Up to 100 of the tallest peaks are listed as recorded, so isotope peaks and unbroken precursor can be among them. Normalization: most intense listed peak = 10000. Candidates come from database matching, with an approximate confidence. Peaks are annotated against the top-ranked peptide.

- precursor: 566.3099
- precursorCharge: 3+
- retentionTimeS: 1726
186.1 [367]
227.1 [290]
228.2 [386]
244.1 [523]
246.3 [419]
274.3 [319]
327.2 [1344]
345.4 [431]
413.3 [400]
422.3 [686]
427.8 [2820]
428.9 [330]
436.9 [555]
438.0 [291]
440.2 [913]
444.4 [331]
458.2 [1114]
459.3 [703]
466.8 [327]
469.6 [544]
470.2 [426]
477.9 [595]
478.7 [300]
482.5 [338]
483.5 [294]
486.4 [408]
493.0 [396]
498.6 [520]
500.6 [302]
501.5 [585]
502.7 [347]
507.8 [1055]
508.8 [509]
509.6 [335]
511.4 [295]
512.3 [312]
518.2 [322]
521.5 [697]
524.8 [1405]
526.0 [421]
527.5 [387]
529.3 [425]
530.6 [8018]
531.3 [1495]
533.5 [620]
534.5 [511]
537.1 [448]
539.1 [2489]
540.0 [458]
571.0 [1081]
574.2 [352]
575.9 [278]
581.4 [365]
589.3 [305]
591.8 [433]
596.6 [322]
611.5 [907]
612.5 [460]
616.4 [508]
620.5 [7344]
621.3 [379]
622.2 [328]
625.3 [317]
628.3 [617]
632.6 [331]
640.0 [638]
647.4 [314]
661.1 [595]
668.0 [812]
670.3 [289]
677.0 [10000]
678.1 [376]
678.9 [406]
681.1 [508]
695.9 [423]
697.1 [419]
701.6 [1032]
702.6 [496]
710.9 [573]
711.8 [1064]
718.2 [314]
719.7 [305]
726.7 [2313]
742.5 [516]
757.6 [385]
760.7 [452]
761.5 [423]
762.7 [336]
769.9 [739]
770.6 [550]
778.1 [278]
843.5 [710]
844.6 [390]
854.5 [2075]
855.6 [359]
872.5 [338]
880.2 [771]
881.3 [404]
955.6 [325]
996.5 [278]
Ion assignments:
- 244.1: y2 +PK
- 470.2: y4 +PE
- 628.3: y6 +AS
- 854.5: y8 +PE
- 427.8: y8 2+
- 955.6: y9 +T
- 620.5: y12 2+ +VGK
- 677.0: y13 2+ +L
- 726.7: y14 2+ +V
- 458.2: b5
- 742.5: b8 +VGK
- 843.5: b9 +T
- 611.5: y12-H2O 2+
- 668.0: y13-H2O 2+
- 507.8: y15-H2O 3+
- 327.2: b4-H2O
- 440.2: b5-H2O
- 571.0: y11 2+ or b12 2+
- 844.6: b9 iso1
- 855.6: y8 iso1
Rank 1: TGSVLVGKTPEASPEPK - 99%
Modifications: none; From protein: 26S proteasome non-ATPase regulatory subunit 1 (PSMD1, A0A0B8RTB9); Species: Sus scrofa; Stretches of unproven order: T1-S3, V6-K8, P10-E11, A12-S13, P14-E15, P16-K17

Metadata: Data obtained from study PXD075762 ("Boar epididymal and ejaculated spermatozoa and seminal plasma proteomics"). The sample was sourced from Sus scrofa domesticus. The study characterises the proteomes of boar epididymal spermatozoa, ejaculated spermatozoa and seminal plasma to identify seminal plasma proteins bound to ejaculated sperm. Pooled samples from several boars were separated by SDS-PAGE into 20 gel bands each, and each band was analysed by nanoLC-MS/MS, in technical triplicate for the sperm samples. Recorded for this sample: strain: Pietrain; material: ejaculated spermatozoa; health: mature fertile; fraction: gel band 3; extract: SDS extraction, SDS-PAGE in-gel tryptic digest. The proteins had been digested by trypsin. The instrument was LTQ Orbitrap Velos, and the fragmentation method was CID. Fragment m/z values are accurate only to about 0.5.